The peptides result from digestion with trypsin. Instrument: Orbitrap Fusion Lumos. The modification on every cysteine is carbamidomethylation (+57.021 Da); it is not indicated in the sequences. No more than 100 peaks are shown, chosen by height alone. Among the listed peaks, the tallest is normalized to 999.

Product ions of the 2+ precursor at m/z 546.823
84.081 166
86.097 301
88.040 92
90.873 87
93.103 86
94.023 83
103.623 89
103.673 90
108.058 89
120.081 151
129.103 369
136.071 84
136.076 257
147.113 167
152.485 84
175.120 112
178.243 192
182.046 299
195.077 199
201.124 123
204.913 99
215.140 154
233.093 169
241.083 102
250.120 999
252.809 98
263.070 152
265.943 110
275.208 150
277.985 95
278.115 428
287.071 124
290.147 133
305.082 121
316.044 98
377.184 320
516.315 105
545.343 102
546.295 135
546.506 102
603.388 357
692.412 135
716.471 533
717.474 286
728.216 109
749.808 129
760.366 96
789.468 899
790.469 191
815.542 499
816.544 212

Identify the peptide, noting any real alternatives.
NYVITLNKK
Assignment confidence: almost certain, 99%

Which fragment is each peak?
84.081 K-NH3 immonium, 86.097 L/I immonium, 129.103 y1-H2O, 136.076 Y immonium, 147.113 y1, 215.140 internal IT, 250.120 a2, 275.208 y2, 278.115 b2, 377.184 b3, 603.388 y5, 716.471 y6, 717.474 y6 13C, 815.542 y7, 816.544 y7 13C

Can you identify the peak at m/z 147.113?
m/z 147.113 is identified as y1, representing the last residue (K), charge 1+.

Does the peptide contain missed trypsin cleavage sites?
missed=1; after K8.